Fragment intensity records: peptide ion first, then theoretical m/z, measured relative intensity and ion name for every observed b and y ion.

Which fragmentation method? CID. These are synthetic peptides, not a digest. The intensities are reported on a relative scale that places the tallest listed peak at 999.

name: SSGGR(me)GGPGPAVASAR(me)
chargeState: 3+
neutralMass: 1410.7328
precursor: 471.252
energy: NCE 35
mz: [418.241, 448.751, 619.342, 517.309, 497.757, 343.203, 347.204, 727.348, 533.275, 420.240, 588.346, 459.231, 685.399, 412.704, 364.178, 573.274, 576.791, 260.172, 590.831, 662.858, 742.421, 895.438, 175.071, 189.135, 335.667, 259.158, 371.714, 612.310, 516.253, 562.320, 670.327, 896.495]
height: [999, 919, 689, 649, 639, 549, 380, 280, 240, 200, 200, 190, 160, 130, 100, 70, 70, 60, 60, 60, 60, 60, 50, 40, 40, 30, 30, 30, 20, 20, 10, 10]
ann: ["y4", "y10^2", "y14^2", "y5", "b12^2", "y7^2", "y3", "b9", "b13^2", "y9^2", "y6", "b5", "y7", "b10^2", "b9^2", "b7", "b14^2", "y2", "y13^2", "y15^2", "y8", "b11", "b2", "y1", "b8^2", "y5^2", "y8^2", "b15^2", "b6", "y12^2", "b8", "y10"]

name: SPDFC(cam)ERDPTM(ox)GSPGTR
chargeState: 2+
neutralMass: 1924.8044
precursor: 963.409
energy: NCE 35
mz: [1007.389, 813.854, 919.430, 871.367, 892.362]
height: [999, 809, 761, 619, 48]
ann: ["b8", "y14^2", "y9", "y15^2", "b7"]

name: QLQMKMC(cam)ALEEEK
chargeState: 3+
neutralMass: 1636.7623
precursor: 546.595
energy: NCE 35
mz: [698.817, 569.268, 634.788, 276.155, 534.241, 647.325, 718.362, 505.220, 460.711, 878.392, 324.166, 359.685, 405.198, 439.700, 681.814, 242.150, 380.696, 755.359, 501.249, 617.293, 746.336, 370.208, 496.230, 629.344, 760.384, 1009.433]
height: [999, 849, 849, 325, 325, 325, 325, 225, 150, 150, 100, 100, 100, 100, 100, 75, 75, 75, 50, 50, 50, 25, 25, 25, 25, 25]
ann: ["y11^2", "y9^2", "y10^2", "y2", "y4", "y5", "y6", "y8^2", "b7^2", "y7", "y5^2", "y6^2", "y3", "y7^2", "b11^2", "b2", "b6^2", "y12^2", "b4", "b10^2", "b12^2", "b3", "b8^2", "b5", "b6", "y8"]

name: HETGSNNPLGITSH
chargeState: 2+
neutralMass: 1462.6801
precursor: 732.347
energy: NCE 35
mz: [560.773, 1197.586, 1120.538, 344.156, 514.262, 724.399, 950.433, 267.109, 1308.618, 1096.538, 370.652, 1221.586, 663.818, 1007.454, 654.813, 512.210, 838.442, 626.253, 740.296, 476.746, 457.241, 952.485, 1039.517, 368.156, 475.720, 611.297, 627.346, 1326.628, 243.109, 419.725, 504.231, 837.349, 599.297, 425.178, 520.262]
height: [999, 689, 529, 280, 260, 260, 250, 210, 190, 160, 150, 150, 130, 130, 120, 110, 110, 100, 100, 90, 80, 80, 80, 70, 70, 70, 70, 70, 60, 50, 50, 40, 30, 20, 20]
ann: ["b11^2", "y12", "b11", "y3", "y5", "y7", "b9", "b2", "b13", "y11", "b7^2", "b12", "y13^2", "b10", "b13^2", "b5", "y8", "b6", "b7", "y9^2", "y4", "y9", "y10", "b3", "b9^2", "b12^2", "y6", "y13", "y2", "y8^2", "b10^2", "b8", "y12^2", "b4", "y10^2"]

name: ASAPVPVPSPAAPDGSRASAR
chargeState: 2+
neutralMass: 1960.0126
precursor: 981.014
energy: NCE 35
mz: [704.380, 768.400, 1257.647, 866.460, 670.339, 901.979, 1339.671, 916.460, 1045.568, 1786.908, 404.225, 1535.792, 622.356, 719.873, 806.441, 945.495, 426.235, 578.297, 1155.587, 327.166, 523.287, 647.358, 814.923, 858.439, 903.493, 1557.802, 560.326, 621.813, 817.934, 819.407, 893.958, 1628.839]
height: [999, 380, 250, 230, 210, 130, 100, 70, 70, 60, 50, 50, 40, 40, 40, 40, 30, 30, 30, 20, 20, 20, 20, 20, 20, 20, 10, 10, 10, 10, 10, 10]
ann: ["y7", "y16^2", "b14", "y18^2", "y14^2", "y19^2", "y14", "y9", "b12", "b20", "y4", "y16", "b7", "y15^2", "b9", "y20^2", "b5", "y12^2", "y12", "b4", "b6", "y6", "b18^2", "b19^2", "b10", "b17", "y5", "y13^2", "y17^2", "y8", "b20^2", "b18"]

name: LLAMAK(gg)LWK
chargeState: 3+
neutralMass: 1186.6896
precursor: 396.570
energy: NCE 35
mz: [481.268, 537.810, 227.175, 333.192, 446.276, 380.229, 759.451, 147.113, 445.749, 298.213, 344.711, 371.718, 500.290, 521.299, 428.260, 429.253, 688.414]
height: [999, 250, 230, 130, 130, 60, 60, 50, 50, 40, 40, 30, 30, 20, 10, 10, 10]
ann: ["y7^2", "y8^2", "b2", "y2", "y3", "y5^2", "y5", "y1", "y6^2", "b3", "y4^2", "b6^2", "b5", "b8^2", "b7^2", "b4", "y4"]